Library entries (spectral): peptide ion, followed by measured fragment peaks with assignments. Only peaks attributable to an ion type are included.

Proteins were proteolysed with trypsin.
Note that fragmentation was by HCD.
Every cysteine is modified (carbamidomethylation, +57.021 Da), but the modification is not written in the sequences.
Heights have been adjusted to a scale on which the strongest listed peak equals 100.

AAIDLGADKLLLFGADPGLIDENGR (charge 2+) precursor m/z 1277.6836
970.494 ... 100 = y9
1584.859 ... 25 = b16
1360.646 ... 23 = y13
1213.579 ... 19 = y12
968.539 ... 17 = b10
1473.729 ... 16 = y14
1081.623 ... 12 = b11
1586.814 ... 12 = y15
1194.707 ... 10 = b12
1699.898 ... 9 = y16
475.225 ... 8 = y4
1092.585 ... 6 = y21^2
371.192 ... 6 = b4
1085.520 ... 6 = y10
1341.776 ... 6 = b13
950.529 ... 5 = b10-18
855.455 ... 5 = b9
590.252 ... 4 = y5
727.361 ... 4 = b8
1827.990 ... 4 = y17
1156.558 ... 4 = y11
1268.673 ... 3 = prec-18^2
953.469 ... 3 = y9-17
914.501 ... 3 = y17^2
1469.829 ... 3 = b15
346.183 ... 2 = y3
612.334 ... 2 = b7
1943.014 ... 2 = y18
940.547 ... 2 = a10
703.335 ... 2 = y6
484.276 ... 2 = b5
1053.626 ... 2 = a11
541.297 ... 2 = b6
972.013 ... 2 = y18^2
873.439 ... 1 = y8
175.119 ... 1 = y1
456.281 ... 1 = a5
1150.096 ... 1 = y22^2
472.203 ... 1 = internal-IDEN
1323.758 ... 1 = b13-18
1566.854 ... 1 = b16-18
Assignment confidence: 0.99

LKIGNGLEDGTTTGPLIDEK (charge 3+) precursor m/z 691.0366
771.423 ... 100 = y7
872.471 ... 75 = y8
714.402 ... 67 = y6
973.518 ... 41 = y9
391.182 ... 38 = y3
276.155 ... 26 = y2
504.266 ... 22 = y4
242.186 ... 22 = b2
258.144 ... 16 = y2-18
357.705 ... 15 = y6^2
1098.578 ... 12 = b11
997.530 ... 11 = b10
1080.566 ... 11 = b11-18
940.507 ... 11 = b9
439.255 ... 10 = internal-PLID
825.481 ... 10 = b8
617.349 ... 9 = y5
211.144 ... 8 = internal-PL
355.270 ... 8 = b3
285.155 ... 7 = internal-IGN
591.310 ... 7 = b12-18^2
183.149 ... 7 = internal-PL-28
1181.614 ... 7 = b12-18
696.439 ... 7 = b7
1246.614 ... 7 = y12
583.355 ... 6 = b6
1228.605 ... 6 = y12-18
1131.585 ... 5 = y11
1074.565 ... 5 = y10
1199.622 ... 5 = b12
342.177 ... 5 = internal-IGNG
641.834 ... 5 = b13-18^2
Assignment confidence: 0.99